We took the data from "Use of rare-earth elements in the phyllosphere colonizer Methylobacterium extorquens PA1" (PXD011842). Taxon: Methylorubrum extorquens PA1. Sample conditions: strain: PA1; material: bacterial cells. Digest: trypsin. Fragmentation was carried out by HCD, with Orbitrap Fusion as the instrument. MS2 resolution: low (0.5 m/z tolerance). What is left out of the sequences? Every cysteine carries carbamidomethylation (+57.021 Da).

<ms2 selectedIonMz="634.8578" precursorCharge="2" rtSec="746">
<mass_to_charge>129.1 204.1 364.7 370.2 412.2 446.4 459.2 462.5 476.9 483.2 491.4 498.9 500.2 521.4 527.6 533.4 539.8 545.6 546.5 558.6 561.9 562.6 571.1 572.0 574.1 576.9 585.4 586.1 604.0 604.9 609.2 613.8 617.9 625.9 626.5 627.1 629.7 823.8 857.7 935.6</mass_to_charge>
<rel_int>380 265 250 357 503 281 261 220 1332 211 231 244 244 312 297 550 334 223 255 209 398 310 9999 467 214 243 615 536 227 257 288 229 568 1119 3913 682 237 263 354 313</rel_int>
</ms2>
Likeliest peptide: VRRPNAEELGK
Certainty: very strong
Modified residues: none | Elemental formula: C53H93N19O17 | Explained intensity: 14% | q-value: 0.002
Ion assignments:
m/z 204.1: y2+ +GK
m/z 446.4: y4+ +EL
m/z 857.7: y8+
m/z 476.9: b8++
m/z 491.4: b4-H2O+
m/z 935.6: b8-NH3+
m/z 625.9: parent-H2O++